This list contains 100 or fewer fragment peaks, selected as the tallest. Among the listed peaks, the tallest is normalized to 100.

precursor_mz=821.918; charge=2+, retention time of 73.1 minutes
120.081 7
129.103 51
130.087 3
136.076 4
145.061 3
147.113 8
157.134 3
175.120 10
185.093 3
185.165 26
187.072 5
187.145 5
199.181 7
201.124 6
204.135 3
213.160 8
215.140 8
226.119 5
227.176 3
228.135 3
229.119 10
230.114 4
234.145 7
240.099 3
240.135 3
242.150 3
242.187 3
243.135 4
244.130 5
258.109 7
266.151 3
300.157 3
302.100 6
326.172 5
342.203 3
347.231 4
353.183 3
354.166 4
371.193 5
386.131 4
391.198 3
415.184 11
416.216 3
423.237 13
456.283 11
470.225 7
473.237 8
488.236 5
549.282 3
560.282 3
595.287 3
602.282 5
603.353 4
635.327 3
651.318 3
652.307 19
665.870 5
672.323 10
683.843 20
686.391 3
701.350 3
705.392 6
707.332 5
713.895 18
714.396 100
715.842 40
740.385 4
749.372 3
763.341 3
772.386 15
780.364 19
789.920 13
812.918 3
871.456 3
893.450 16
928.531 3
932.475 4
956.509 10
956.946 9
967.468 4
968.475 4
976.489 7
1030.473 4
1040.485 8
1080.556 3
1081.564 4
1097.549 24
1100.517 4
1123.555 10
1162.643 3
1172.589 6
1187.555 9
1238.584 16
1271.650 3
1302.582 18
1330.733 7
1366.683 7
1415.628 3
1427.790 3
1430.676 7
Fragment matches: 175.120 = y1 +R; 423.237 = y3 +FT; 595.287 = y5 +GD; 652.307 = y6 +G; 780.364 = y7 +Q; 893.450 = y8 +I; 1040.485 = y9 +M(+15.99); 1187.555 = y10 +F; 1302.582 = y11 +D; 1430.676 = y12 +K; 715.842 = y12++; 772.386 = y13++ +I; 213.160 = b2 +VI; 456.283 = b4 +KD; 603.353 = b5 +F; 763.341 = y7-NH3; 976.489 = y9-CH4SO; 1123.555 = y10-CH4SO; 1238.584 = y11-CH4SO; 1366.683 = y12-CH4SO; 683.843 = y12-CH4SO++; 707.332 = y12-NH3++; 740.385 = y13-CH4SO++; 686.391 = b6-CH4SO; 185.165 = a2; 789.920 = precursor-CH4SO++; 812.918 = precursor-H2O++; 391.198 = internal KDF; 120.081 = immonium F
Call: VIKDFM(+15.99)IQGGDFTR, probability 0.99
Mods: oxidation on M6
Elemental formula: C73H115N19O22S
Calculated mass: 1641.8185 Da
Intensity explained: 40%
Backbone bonds with an ion: 11 of 13
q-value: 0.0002
Source protein: Peptidyl-prolyl cis-trans isomerase B (PPIB, P23284)
Protein positions: 96-109
Protein's organism: Homo sapiens
Measured neutral mass: 1641.821 Da

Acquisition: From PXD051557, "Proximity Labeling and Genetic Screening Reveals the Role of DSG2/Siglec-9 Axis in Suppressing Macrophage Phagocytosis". organism=Homo sapiens. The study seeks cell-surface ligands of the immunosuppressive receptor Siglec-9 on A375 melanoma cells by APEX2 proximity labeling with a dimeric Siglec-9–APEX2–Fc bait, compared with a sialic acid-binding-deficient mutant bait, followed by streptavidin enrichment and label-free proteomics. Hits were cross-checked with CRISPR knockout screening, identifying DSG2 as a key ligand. Sample conditions: strain: A375 melanoma cell line; material: cells; extract: streptavidin enrichment of biotinylated proteins. Digest: trypsin. Fragmentation: HCD; instrument: Q Exactive.